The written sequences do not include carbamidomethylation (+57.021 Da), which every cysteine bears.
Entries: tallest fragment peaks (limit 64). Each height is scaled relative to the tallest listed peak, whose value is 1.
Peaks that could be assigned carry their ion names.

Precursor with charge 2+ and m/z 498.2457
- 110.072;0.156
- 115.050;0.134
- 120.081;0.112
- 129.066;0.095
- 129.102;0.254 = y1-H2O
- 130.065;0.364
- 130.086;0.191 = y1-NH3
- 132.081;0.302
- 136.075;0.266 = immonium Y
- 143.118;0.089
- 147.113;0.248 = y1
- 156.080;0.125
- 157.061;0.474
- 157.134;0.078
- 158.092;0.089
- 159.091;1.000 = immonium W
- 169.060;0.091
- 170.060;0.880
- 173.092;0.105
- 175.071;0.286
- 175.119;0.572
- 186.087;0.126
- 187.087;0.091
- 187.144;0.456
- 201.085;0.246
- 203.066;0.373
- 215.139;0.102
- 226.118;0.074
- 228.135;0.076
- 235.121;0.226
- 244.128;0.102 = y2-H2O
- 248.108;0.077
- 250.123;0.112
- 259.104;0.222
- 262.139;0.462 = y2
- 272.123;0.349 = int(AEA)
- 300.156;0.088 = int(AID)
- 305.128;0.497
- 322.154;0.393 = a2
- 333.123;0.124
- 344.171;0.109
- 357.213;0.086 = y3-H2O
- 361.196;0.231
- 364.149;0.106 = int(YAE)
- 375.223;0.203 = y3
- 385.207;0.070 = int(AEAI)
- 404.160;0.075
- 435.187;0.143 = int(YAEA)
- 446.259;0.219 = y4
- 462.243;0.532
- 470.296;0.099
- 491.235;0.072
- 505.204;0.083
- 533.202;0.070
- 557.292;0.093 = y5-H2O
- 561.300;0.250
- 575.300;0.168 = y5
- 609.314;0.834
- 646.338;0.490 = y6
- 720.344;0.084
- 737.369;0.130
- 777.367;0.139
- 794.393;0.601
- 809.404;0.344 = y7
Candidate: WYAEAIDK
Confidence in the match: 0.99
Modified residues: none
Chemical formula: C47H66N10O14
Monoisotopic mass: 994.4760 Da
Explained intensity: 34%
Observed mass: 994.477 Da
Order not shown by the fragments: none

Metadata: The digesting enzyme was trypsin. These are HCD spectra acquired on Q Exactive.